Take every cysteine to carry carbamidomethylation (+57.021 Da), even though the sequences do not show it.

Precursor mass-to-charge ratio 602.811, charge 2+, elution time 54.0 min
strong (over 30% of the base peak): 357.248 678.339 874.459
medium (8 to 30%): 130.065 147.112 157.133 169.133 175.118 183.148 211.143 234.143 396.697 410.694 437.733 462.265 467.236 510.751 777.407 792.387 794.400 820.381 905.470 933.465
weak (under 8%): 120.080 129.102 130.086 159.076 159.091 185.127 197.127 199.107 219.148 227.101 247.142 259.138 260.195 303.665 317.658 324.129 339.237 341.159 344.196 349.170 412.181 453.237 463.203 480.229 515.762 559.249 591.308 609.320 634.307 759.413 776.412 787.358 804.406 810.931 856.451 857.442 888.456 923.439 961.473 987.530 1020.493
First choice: AIPEGQFIDSK, probability 0.99
Elemental formula: C54H85N13O18
Explained intensity: 18%
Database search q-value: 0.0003
Peaks accounted for:
ion	m/z
y1	147.112
y2	234.143
y3	349.170
y5	609.320
y7	794.400
y8	923.439
y9	1020.493
y9^2	510.751
b2	185.127
b8	856.451
y1-H2O	129.102
y1-NH3	130.086
y5-H2O	591.308
a2	157.133
imm(F)	120.080

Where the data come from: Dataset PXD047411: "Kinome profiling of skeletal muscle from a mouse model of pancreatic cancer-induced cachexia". Sample: Mus musculus. The sample: strain: C57BL/6J; material: quadriceps muscle; extract: multiplexed kinase inhibitor bead enrichment. Digestion of the proteins employed trypsin. The mass spectrometer used was Q Exactive HF, with HCD as the fragmentation method.